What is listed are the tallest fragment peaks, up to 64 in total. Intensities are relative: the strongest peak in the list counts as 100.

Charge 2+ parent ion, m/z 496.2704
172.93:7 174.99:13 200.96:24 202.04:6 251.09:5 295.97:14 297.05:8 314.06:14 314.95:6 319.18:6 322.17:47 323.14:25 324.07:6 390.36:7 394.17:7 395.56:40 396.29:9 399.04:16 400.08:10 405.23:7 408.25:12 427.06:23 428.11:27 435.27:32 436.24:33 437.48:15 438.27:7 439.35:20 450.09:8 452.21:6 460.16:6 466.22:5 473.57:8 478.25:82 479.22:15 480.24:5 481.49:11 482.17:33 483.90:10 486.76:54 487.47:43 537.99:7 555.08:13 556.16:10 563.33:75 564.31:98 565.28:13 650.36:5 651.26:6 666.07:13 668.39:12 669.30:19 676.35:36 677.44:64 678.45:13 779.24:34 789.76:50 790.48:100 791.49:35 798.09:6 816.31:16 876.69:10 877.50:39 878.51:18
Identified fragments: y4 427.06 | y5 +H 564.31 | y7 +TN 779.24 | y7(2+) 390.36 | b4 428.11 | b7(2+) +HIH 408.25 | a6 650.36 | b3-18 or y3-18 295.97 | y3 or b3 314.06 | precursor-18(2+) 487.47
First choice: VLTNHIHTG
Confidence in the match: very likely
Alternative assignments: ISLIQDM[Oxidation]R, long shot
More than one peptide fits the precursor and some of the fragments.
Modifications: none
Molecular formula: C43H70N14O13
Theoretical neutral mass: 990.5247 Da
Mass error: +1.6 ppm
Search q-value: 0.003
Organism: Homo sapiens
Measured neutral mass: 990.526 Da
Cleavage: one end was not made by the enzyme
Order not shown by the fragments: V1-L2, T3-N4, I6-H7, T8-G9

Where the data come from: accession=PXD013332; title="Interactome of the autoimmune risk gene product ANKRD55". Species of origin: Homo sapiens. FLAG immunoprecipitation; SDS-PAGE with SYPRO Ruby staining; whole lanes cut into gel pieces; in-gel trypsin digestion; nanoAcquity UPLC with BEH130 C18 column, 60 min gradient; LTQ Orbitrap XL DDA with CID top 6; some samples TiO2 phosphopeptide enrichment. The sample: strain: HEK293; material: cells; genotype: overexpression of FLAG-ANKRD55 isoform 001; extract: total protein extract, FLAG immunoprecipitate; method: nanoLC-MS/MS, LTQ Orbitrap XL, DDA CID. The protein sample was treated with trypsin for digestion. The data were collected using CID fragmentation. Fragment m/z values are accurate only to about 0.5.